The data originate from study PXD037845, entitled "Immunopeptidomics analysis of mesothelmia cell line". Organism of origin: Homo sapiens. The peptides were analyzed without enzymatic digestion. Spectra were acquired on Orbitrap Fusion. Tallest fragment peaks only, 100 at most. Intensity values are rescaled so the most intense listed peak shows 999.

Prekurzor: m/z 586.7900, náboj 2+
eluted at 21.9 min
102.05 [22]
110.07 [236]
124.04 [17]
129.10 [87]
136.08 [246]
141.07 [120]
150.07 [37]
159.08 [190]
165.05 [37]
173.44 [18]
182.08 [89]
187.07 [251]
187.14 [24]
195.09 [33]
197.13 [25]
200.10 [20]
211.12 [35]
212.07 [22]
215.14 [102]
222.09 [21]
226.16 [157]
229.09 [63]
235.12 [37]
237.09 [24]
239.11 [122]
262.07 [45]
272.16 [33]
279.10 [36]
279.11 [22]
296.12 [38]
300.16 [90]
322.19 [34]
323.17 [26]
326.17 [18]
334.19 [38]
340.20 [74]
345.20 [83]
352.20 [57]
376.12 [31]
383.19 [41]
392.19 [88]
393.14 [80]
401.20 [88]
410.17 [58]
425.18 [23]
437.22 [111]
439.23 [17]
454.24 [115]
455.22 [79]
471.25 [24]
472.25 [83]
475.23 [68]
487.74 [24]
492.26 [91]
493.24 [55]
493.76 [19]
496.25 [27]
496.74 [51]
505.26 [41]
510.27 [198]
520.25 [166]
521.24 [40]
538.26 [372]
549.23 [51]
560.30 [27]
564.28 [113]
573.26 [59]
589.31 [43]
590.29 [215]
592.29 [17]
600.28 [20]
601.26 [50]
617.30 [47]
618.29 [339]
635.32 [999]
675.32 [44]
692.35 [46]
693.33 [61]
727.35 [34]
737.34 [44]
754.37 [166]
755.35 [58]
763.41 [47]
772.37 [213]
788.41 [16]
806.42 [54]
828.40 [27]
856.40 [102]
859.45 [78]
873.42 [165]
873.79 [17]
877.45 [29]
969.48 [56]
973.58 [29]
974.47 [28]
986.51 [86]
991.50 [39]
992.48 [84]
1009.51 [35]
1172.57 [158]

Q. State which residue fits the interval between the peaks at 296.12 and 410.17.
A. Spacing 114.05 -> asparagine (N), residue mass 114.04.

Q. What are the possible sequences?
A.
- GEITHPKNNY (0.99)

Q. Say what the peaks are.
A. 182.08 -> y1, 296.12 -> y2, 410.17 -> y3, 772.37 -> y6, 873.42 -> y7, 437.22 -> y7++, 986.51 -> y8, 493.76 -> y8++, 187.07 -> b2, 300.16 -> b3, 401.20 -> b4, 538.26 -> b5, 635.32 -> b6, 763.41 -> b7, 877.45 -> b8, 439.23 -> b8++, 991.50 -> b9, 496.25 -> b9++, 279.10 -> y2-NH3, 393.14 -> y3-NH3, 521.24 -> y4-NH3, 618.29 -> y5-NH3, 755.35 -> y6-NH3, 856.40 -> y7-NH3, 969.48 -> y8-NH3, 383.19 -> b4-H2O, 520.25 -> b5-H2O, 617.30 -> b6-H2O, 859.45 -> b8-H2O, 974.47 -> b9-NH3, 487.74 -> b9-NH3++, 159.08 -> a2, 272.16 -> a3, 510.27 -> a5, 1172.57 -> prec, 187.14 -> IT-CO internal, 197.13 -> IT-H2O internal, 211.12 -> TH-CO internal, 215.14 -> IT internal, 226.16 -> PK internal, 229.09 -> NN internal, 235.12 -> HP internal, 239.11 -> TH internal, 334.19 -> ITH-H2O internal, 340.20 -> PKN internal, 352.20 -> ITH internal, 454.24 -> PKNN internal, 102.05 -> Imm-E, 110.07 -> Imm-H, 136.08 -> Imm-Y

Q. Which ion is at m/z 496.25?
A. The peak at m/z 496.25 is the ion b9++, which here means the first 9 residues (GEITHPKNN), charge 2+.

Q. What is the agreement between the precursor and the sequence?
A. Theory gives m/z 586.7884; the error is then +2.8 ppm.